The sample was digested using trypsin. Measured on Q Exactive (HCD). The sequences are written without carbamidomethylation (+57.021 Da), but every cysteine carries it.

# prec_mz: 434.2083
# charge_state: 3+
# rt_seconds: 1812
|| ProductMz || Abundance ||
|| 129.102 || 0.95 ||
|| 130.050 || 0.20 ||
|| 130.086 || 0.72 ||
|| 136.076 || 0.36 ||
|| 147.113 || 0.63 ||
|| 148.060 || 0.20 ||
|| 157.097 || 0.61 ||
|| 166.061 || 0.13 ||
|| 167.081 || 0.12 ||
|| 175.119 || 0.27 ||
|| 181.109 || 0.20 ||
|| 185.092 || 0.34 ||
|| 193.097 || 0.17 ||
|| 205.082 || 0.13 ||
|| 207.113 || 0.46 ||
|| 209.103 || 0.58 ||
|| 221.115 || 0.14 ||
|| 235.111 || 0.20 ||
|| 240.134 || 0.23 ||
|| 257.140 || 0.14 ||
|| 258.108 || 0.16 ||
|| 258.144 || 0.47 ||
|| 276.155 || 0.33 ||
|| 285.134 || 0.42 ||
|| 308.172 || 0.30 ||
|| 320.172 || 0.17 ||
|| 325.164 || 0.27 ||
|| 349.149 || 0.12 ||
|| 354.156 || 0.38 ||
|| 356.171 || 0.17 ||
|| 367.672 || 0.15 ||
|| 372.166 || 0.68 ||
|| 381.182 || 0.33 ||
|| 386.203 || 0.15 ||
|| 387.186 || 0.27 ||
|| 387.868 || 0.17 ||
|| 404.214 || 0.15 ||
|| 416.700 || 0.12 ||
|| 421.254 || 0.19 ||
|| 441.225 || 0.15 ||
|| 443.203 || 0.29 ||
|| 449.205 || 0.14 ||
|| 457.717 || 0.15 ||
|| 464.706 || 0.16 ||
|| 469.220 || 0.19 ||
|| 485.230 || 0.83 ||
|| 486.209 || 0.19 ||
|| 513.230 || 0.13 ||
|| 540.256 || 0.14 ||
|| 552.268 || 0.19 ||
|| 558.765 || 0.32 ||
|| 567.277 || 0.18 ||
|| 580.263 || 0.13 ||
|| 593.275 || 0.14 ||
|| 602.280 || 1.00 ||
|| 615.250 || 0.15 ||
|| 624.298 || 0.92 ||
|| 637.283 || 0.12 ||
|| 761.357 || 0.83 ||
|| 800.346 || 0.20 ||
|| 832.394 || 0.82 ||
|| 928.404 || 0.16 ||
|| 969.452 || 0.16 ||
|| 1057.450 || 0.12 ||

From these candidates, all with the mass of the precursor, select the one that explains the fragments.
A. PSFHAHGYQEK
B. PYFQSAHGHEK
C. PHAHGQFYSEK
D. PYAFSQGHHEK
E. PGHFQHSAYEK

A, peptide PSFHAHGYQEK. Matched b and y ions per candidate: 20 for A, 5 for B, 4 for C, 7 for D and 6 for E.

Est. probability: 0.99
Ion assignments: 129.102 = y1-H2O; 130.086 = y1-NH3; 136.076 = Imm-Y; 147.113 = y1; 157.097 = a2; 167.081 = b2-H2O; 181.109 = int(HA-CO); 185.092 = b2; 209.103 = int(HA); 235.111 = b4 2+; 257.140 = int(FH-CO); 258.108 = int(QE); 258.144 = y2-H2O; 276.155 = y2; 285.134 = int(FH); 349.149 = int(GYQ); 354.156 = int(SFH-H2O); 356.171 = int(FHA); 367.672 = b7 2+; 372.166 = int(SFH); 381.182 = y6 2+; 386.203 = y3-H2O; 387.186 = y3-NH3; 404.214 = y3; 416.700 = y7 2+; 441.225 = a4; 443.203 = int(SFHA); 449.205 = b8 2+; 469.220 = b4; 485.230 = y8 2+; 486.209 = int(HGYQ); 513.230 = b9 2+; 540.256 = b5; 558.765 = y9 2+; 567.277 = y4; 593.275 = y10-H2O 2+; 602.280 = y10 2+; 624.298 = y5; 761.357 = y6; 832.394 = y7; 969.452 = y8